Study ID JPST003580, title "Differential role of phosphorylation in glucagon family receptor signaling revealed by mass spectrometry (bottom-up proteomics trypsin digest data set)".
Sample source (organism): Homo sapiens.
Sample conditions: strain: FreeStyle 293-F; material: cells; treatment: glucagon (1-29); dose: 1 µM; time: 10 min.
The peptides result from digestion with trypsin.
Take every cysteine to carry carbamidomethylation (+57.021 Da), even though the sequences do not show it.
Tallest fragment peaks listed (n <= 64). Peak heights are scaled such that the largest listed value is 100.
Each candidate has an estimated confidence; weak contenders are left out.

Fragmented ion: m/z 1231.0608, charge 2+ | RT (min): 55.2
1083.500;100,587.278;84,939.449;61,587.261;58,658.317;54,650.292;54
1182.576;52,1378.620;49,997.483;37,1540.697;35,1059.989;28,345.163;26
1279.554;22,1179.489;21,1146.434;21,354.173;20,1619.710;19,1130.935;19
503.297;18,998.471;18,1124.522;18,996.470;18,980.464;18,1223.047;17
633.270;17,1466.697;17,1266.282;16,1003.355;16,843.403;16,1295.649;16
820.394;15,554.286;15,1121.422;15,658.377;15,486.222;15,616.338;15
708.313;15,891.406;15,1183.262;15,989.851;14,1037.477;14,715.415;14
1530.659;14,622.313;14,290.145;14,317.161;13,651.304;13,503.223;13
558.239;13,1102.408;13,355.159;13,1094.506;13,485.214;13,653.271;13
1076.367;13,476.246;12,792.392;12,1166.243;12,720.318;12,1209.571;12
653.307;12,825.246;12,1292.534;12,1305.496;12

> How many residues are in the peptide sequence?
24 amino acid residues.

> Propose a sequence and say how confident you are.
{"NVMSAFGLTDDQVSGPPSAPAEDR": "99%"}

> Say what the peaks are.
1083.50 is y11, 587.28 is y5, 939.45 is y9, 658.32 is y6, 650.29 is b6, 1182.58 is y12, 1378.62 is b13, 1540.70 is y15, 345.16 is b3, 1279.55 is b12, 1619.71 is b16, 1124.52 is y22++, 996.47 is y10, 633.27 is b6-NH3, 820.39 is b8, 290.15 is y2, 317.16 is a3, 503.22 is b5, 485.21 is b5-H2O